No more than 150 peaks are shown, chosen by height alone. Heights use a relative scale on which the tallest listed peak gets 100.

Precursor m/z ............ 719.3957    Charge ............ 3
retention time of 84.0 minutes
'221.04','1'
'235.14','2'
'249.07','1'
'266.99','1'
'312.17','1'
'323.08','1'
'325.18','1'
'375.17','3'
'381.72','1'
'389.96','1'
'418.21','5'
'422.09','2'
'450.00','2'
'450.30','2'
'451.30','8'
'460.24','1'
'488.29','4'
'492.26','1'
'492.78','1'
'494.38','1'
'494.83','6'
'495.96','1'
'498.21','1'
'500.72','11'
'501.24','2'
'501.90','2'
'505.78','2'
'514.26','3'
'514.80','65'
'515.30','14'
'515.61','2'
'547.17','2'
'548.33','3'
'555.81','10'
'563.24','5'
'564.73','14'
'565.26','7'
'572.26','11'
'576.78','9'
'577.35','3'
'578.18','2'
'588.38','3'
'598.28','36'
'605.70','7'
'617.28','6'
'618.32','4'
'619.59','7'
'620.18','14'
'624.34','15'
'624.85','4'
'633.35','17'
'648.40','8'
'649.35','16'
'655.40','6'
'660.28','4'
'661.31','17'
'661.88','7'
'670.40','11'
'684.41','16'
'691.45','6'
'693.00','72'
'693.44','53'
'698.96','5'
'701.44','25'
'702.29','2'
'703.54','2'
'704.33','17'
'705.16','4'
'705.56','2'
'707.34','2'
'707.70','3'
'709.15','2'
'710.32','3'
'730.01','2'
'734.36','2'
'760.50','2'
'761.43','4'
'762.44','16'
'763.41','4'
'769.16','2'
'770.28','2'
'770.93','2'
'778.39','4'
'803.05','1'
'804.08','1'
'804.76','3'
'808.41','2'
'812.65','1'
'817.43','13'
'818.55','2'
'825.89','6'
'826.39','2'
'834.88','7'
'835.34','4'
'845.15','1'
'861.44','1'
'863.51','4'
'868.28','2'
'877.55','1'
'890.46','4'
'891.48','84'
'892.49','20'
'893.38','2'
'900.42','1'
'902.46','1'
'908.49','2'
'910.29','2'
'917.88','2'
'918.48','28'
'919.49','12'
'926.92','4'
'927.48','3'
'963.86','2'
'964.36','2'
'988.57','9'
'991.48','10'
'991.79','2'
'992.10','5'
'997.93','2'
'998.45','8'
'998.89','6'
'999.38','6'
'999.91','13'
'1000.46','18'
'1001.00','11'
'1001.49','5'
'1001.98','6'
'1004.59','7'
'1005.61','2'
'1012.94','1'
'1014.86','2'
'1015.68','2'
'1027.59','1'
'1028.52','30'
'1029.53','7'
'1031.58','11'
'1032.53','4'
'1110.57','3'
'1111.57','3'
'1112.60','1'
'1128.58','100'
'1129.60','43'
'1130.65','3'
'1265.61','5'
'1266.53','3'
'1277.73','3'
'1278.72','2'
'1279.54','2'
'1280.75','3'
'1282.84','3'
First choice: [+304.2071]-IC[+57.0215]ALEHPLTLSELAER 0.99
PTMs: a TMTpro tag on the N-terminus and carbamidomethylation on C2 | Theoretical neutral mass: 2155.1632 Da | Intensity explained: 50% | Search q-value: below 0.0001 | Organism: Streptomyces formicae
Fragment ions: y10 1128.58 | b5 or b13²⁺ 891.48 | b6²⁺ 514.80 | y10 13C 1129.60 | b6 1028.52 | y8 918.48 | a6 1000.46 | y6 704.33 | y11²⁺ 633.35 | b9-H2O²⁺ 661.31 | b4 762.44 | b3 649.35 | y11-H2O²⁺ 624.34 | b8²⁺ 620.18 | y10²⁺ 564.73 | y7 817.43 | y8 13C 919.49 | y9 1031.58 | b9²⁺ 670.40 | y10-H2O²⁺ 555.81 | b15²⁺ 991.48 | b6 13C 1029.53 | y5 617.28 | y11 1265.61 | b1 418.21 | y4 488.29 | y6 13C 705.16 | b4 13C 763.41 | y9 13C 1032.53 | y11 13C 1266.53 | y3 375.17 | y7 13C 818.55

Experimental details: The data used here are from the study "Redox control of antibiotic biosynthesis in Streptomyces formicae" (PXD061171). The origin of the sample is Streptomyces formicae. Sample conditions: material: whole-cell biomass; medium: SFM agar; time: 5 days growth. Proteins were digested with trypsin. Measured on Orbitrap Eclipse (CID). Fragments were measured at unit resolution, so match them within 0.5 m/z.